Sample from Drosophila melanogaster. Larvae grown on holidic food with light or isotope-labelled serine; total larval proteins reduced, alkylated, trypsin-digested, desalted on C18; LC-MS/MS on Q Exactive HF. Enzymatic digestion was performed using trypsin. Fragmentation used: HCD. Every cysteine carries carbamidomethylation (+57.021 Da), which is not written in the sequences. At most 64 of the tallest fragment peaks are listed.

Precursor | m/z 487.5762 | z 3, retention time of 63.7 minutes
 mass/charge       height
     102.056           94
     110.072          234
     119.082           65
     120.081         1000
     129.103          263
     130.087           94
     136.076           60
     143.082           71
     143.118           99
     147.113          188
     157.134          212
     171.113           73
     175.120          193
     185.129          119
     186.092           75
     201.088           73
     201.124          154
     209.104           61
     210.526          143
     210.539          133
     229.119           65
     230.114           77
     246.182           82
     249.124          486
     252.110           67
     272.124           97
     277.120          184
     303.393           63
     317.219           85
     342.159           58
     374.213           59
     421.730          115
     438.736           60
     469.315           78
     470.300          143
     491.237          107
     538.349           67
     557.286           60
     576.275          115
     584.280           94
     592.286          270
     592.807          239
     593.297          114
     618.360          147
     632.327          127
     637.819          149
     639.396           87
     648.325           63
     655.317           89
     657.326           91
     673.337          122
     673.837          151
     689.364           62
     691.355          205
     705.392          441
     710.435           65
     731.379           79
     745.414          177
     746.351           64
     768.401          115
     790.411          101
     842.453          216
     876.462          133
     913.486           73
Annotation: 102.056 -> immonium E, 110.072 -> immonium H, 120.081 -> immonium F, 175.120 -> y_1, 249.124 -> a_2, 272.124 -> EAA internal, 277.120 -> b_2, 421.730 -> y_8++, 557.286 -> y_11++, 592.807 -> y_12++, 618.360 -> y_6, 648.325 -> y_13-H2O++, 657.326 -> y_13++, 705.392 -> y_7, 842.453 -> y_8, 913.486 -> y_9
Sequence: FEAAEAHSSGLVSR (confidence 0.99)
Mods: none
Calculated monoisotopic mass: 1459.7056 Da
Precursor mass error: +0.8 ppm
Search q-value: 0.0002
Protein match: Delta(3,5)-Delta(2,4)-dienoyl-CoA isomerase, mitochondrial (Dmel\CG9577, Q9W5W8)
Location: 218-231
Species: Drosophila melanogaster